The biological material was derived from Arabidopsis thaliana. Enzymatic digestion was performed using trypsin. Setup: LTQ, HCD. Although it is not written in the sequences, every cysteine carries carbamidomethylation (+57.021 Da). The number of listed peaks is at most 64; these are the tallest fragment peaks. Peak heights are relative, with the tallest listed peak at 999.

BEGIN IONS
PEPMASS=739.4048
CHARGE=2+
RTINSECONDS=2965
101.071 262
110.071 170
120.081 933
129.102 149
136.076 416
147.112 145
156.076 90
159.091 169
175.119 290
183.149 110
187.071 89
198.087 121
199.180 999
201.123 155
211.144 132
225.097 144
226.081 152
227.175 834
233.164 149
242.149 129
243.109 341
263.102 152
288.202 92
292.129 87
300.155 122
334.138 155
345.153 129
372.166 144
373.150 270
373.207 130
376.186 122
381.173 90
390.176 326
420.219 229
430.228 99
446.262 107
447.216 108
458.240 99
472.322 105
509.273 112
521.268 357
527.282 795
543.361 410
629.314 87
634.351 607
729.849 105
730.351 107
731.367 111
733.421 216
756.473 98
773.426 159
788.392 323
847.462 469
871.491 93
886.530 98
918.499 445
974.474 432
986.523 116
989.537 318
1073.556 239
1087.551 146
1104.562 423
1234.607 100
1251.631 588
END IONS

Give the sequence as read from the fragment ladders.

The neutral mass is 1476.795 Da for the 2+ precursor at m/z 739.4048.

y series, read from the C-terminus, starting from water plus a proton (19.018):
y1 175.119: +156.101 = R
y(n) 420.219: +245.100 = maybe M + N; order not shown
y(n) 521.268: +101.049 = T
y(n) 634.351: +113.083 = L/I
y(n) 733.421: +99.070 = V
y(n) 847.462: +114.041 = N
y(n) 918.499: +71.037 = A
y(n) 989.537: +71.038 = A
y(n) 1104.562: +115.025 = D
y(n) 1251.631: +147.069 = F
Whole peptide (MH+) minus the last y ion: 226.17 = possibly L/I + L/I

Together the steps give (226.17 Da)FDAANVLT(245.100 Da)R, with each open stretch written as its mass. Each L may be isoleucine.

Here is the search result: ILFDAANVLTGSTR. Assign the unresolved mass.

226.17 = IL (calculated 226.168)
245.100 = GST (calculated 245.101)
Total: 1476.794 Da calculated, 1476.795 Da from the precursor.

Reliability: 0.99
Marked peaks:
120.081	immonium F
175.119	y1
187.071	int. DA
199.180	a2
227.175	b2
263.102	int. FD
334.138	int. FDA
376.186	int. LFD
420.219	y4
521.268	y5
634.351	y6
733.421	y7
847.462	y8
918.499	y9
989.537	y10
1104.562	y11
1234.607	y12-NH3
1251.631	y12
Probably mixed in: QNFIWGGFPGPEK, charge 2, m/z 738.87; its peaks: y1 147.112, b2 243.109, y3 373.207, b3 390.176, y4 430.228, y5 527.282, y7 731.367, y8 788.392, y9 974.474, y10 1087.551